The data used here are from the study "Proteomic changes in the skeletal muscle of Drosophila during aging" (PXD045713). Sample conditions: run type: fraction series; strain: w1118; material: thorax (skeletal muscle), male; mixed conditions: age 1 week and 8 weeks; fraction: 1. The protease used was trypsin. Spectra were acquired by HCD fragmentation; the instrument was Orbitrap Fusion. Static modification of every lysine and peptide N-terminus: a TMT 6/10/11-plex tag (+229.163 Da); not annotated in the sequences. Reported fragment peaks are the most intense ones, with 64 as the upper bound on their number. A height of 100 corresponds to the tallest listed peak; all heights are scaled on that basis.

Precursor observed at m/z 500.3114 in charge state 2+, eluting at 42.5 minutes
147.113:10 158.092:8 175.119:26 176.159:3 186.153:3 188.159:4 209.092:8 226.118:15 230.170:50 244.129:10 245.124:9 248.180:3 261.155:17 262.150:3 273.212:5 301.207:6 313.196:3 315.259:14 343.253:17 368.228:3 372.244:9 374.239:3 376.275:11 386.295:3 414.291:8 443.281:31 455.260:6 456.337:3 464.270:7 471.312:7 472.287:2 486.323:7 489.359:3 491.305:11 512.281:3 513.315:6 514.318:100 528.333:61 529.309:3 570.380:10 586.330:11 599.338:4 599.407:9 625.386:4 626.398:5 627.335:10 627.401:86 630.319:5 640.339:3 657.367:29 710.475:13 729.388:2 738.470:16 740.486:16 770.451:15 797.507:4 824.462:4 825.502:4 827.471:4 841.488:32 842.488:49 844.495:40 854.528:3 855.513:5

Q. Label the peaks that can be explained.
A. 528.333: b4, 230.170: cleaved tag, 657.367: y7, 175.119: y1, 343.253: b1, 738.470: b6, 315.259: a1, 710.475: a6, 491.305: p-H2O²⁺, 586.330: y6, 245.124: y2-NH3, 414.291: b2, 158.092: y1-NH3, 471.312: b3, 455.260: y4-NH3, 625.386: b5, 825.502: b7, 797.507: a7, 529.309: y5, 262.150: y2, 386.295: a2, 512.281: y5-NH3, 640.339: y7-NH3, 472.287: y4

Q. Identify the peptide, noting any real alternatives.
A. LAGGPLSR (confident)

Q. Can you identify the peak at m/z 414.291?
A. You are looking at b2 at m/z 414.291, which corresponds to the first 2 residues (LA), charge 1+.

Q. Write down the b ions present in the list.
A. b1, b2, b3, b4, b5, b6 and b7.

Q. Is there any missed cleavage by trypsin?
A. Zero missed sites.

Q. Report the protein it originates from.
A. Alpha-L-iduronidase (Idua, Q9VKJ8), residues 328 to 335.